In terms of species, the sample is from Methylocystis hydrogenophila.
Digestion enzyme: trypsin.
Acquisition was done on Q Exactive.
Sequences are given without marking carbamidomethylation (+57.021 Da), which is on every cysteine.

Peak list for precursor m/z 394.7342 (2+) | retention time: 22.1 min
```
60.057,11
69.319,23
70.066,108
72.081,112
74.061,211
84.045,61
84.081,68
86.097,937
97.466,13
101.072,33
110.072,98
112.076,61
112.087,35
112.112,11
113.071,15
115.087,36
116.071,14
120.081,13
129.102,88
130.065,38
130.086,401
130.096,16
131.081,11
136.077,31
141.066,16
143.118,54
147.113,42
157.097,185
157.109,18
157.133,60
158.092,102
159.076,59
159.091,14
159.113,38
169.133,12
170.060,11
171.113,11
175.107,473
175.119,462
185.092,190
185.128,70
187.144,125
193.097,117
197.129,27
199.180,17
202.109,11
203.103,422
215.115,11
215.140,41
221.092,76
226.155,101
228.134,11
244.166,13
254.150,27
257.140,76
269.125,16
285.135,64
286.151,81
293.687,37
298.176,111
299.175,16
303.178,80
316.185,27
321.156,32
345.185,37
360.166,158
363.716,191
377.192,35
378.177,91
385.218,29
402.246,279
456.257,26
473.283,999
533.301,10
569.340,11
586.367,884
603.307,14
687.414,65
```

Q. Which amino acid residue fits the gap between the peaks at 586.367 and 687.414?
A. It works out to 101.047, which fits threonine (T) (residue mass 101.048).

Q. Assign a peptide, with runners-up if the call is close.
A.
1. TTIAVQR, secure, 99%

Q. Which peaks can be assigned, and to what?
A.
ion	m/z
immonium V	72.081
a1	74.061
immonium Q-NH3	84.045
immonium L/I	86.097
immonium Q	101.072
immonium R-NH3	112.087
internal AV-CO	143.118
y1-H2O	157.109
internal IA-CO	157.133
y1-NH3	158.092
internal AV	171.113
a2	175.107
y1	175.119
b2-H2O	185.092
internal IA	185.128
internal TI-CO	187.144
internal TI-H2O	197.129
b2	203.103
internal TI	215.140
internal VQ	228.134
y2-NH3	286.151
y5 2+	293.687
b3-H2O	298.176
y2	303.178
b3	316.185
y3-NH3	385.218
y3	402.246
y4-NH3	456.257
y4	473.283
y5-NH3	569.340
y5	586.367
y6	687.414

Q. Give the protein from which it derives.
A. Acetyl-coenzyme A carboxylase carboxyl transferase subunit beta (accD, A0A9W6GW53, Methylocystis echinoides), residues 181 to 187; it is shared, with other genes numbering 1.